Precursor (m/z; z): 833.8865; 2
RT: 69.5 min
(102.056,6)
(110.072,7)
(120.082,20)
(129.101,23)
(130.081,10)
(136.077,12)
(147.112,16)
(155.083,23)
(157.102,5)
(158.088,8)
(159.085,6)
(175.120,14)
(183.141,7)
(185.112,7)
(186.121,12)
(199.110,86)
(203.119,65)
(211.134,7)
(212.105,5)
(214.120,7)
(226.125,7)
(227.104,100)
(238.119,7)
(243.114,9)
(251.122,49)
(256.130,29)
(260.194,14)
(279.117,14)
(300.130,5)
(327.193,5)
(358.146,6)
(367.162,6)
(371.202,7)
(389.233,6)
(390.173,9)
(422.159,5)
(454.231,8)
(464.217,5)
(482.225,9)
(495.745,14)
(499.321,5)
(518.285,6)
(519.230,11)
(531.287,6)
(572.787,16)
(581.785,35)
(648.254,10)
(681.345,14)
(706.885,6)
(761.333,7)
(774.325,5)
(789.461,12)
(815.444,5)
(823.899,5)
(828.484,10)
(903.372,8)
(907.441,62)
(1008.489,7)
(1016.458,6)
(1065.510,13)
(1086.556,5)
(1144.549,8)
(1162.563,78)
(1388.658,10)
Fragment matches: y1 = 147.112; y2 = 260.194; y4 = 518.285; y5 = 681.345; y7 = 907.441; y8 = 1008.489; y9 = 1065.510; y10 = 1162.563; y10^2+ = 581.785; y12 = 1388.658; b2 = 279.117; y1-H2O = 129.101; y8-H2O^2+ = 495.745; y10-H2O = 1144.549; a2 = 251.122; int(PGT-H2O) = 238.119; int(PGT) = 256.130; int(MPE) = 358.146; int(EYE) = 422.159; int(PEPGT) = 482.225; int(PEYEE) = 648.254; int(PEYEEL) = 761.333; immonium E = 102.056; immonium F = 120.082; immonium Y = 136.077
Peptide: FMPEPGTPEYEELK [0.99]
Modified residues: none
Mass error: -0.7 ppm
Share of listed intensity explained: 47%
Backbone bonds with an ion: 9 of 13
Precursor neutral mass: 1665.758 Da

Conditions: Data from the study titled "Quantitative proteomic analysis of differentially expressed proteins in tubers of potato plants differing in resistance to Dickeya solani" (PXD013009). The analysed material came from Solanum tuberosum. The study compares tuber proteomes of potato cultivars and diploid Solanum hybrid clones that are highly resistant or susceptible to the soft-rot bacterium Dickeya solani. Tubers were wounded and inoculated with bacteria, mock-inoculated with water, or left intact, and sampled 8 hours later for label-free proteomics. Sample details: material: tuber tissue. Digested with trypsin. The experiment used Q Exactive as its mass spectrometer.